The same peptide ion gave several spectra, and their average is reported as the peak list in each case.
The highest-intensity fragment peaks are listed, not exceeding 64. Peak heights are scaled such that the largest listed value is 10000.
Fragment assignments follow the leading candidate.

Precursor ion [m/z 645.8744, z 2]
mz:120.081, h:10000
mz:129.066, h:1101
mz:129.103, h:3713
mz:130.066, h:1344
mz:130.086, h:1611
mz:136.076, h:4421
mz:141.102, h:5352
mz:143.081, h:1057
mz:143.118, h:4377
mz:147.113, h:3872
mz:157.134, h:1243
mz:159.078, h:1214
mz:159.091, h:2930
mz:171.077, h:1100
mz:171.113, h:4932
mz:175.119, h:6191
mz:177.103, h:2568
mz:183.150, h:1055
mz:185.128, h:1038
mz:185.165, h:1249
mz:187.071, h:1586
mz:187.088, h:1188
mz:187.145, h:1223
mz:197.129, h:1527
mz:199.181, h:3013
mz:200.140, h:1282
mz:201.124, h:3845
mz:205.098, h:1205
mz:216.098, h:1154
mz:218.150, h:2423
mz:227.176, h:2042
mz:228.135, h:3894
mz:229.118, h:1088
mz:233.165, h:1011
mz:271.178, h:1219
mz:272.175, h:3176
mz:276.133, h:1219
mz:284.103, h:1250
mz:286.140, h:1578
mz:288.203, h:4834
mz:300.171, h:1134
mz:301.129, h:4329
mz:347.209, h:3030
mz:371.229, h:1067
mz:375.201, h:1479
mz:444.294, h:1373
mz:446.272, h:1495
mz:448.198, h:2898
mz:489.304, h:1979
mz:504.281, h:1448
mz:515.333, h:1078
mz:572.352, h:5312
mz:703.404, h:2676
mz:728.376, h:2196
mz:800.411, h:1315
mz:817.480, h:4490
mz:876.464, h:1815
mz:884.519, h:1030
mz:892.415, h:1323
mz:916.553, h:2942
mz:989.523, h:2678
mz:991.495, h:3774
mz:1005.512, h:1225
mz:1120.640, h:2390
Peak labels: {"y1": 147.113, "y2": 218.150, "y5": 489.304, "y8": 817.480, "y9": 916.553, "y11": 1120.640, "b2": 171.113, "b3": 228.135, "b4": 375.201, "y1-18": 129.103, "y1-17": 130.086, "y2-17": 201.124, "a2": 143.118, "a3": 200.140, "a4": 347.209, "int(AGF)": 276.133, "F immonium": 120.081}
Possible peptides:
#1 VAGFVNTLGTIAK (secure, 99%)
Mods: none
Elemental formula: C59H99N15O17
Calculated monoisotopic mass: 1289.7343 Da
Intensity explained: 37%
Backbone bonds with an ion: 7 of 12

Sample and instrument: The sample analysed here came from Escherichia coli. These are HCD spectra.